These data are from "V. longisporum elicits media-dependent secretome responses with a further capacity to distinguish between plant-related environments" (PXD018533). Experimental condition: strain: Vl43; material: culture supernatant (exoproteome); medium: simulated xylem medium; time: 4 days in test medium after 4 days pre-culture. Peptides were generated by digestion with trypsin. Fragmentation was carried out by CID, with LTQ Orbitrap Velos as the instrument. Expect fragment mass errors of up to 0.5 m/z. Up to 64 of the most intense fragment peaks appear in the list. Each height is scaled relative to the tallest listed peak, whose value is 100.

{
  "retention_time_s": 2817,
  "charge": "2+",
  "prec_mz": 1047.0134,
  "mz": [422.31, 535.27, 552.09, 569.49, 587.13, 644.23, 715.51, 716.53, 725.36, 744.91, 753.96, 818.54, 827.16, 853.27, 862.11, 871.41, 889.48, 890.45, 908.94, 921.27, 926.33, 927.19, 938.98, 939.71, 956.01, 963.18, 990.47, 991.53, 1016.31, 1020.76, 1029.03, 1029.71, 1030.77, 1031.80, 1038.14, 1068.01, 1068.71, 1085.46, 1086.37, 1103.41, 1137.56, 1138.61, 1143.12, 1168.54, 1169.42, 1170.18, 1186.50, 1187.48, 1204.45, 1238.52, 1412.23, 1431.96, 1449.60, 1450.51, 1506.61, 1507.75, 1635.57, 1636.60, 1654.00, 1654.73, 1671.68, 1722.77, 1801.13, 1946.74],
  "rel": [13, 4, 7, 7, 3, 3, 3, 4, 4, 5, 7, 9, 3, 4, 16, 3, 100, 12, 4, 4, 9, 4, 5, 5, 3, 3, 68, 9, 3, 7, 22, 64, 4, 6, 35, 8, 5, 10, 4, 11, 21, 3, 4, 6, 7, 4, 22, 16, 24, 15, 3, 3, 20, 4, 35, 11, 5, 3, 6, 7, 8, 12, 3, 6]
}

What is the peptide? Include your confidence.
QIESEGPNTFTPEQIFQK
Assignment confidence: confident, 99%
Runners-up: none found

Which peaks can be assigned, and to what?
422.31 (y3); 535.27 (y4); 587.13 (b5); 644.23 (b6); 725.36 (y12^2); 744.91 (y13-H2O^2); 753.96 (y13^2); 818.54 (y14^2); 862.11 (y15^2); 871.41 (y7-H2O); 889.48 (y7); 890.45 (y7+i); 926.33 (y16^2); 990.47 (y8); 991.53 (y8+i); 1038.14 (prec-H2O^2); 1085.46 (b10-H2O); 1103.41 (b10); 1137.56 (y9); 1138.61 (y9+i); 1186.50 (b11-H2O); 1204.45 (b11); 1238.52 (y10); 1449.60 (y12); 1450.51 (y12+i); 1506.61 (y13); 1507.75 (y13+i); 1635.57 (y14); 1636.60 (y14+i); 1654.73 (b15-NH3); 1671.68 (b15); 1722.77 (y15); 1946.74 (b17)

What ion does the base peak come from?
m/z 889.48 = y7; the last 7 residues (PEQIFQK), charge 1+.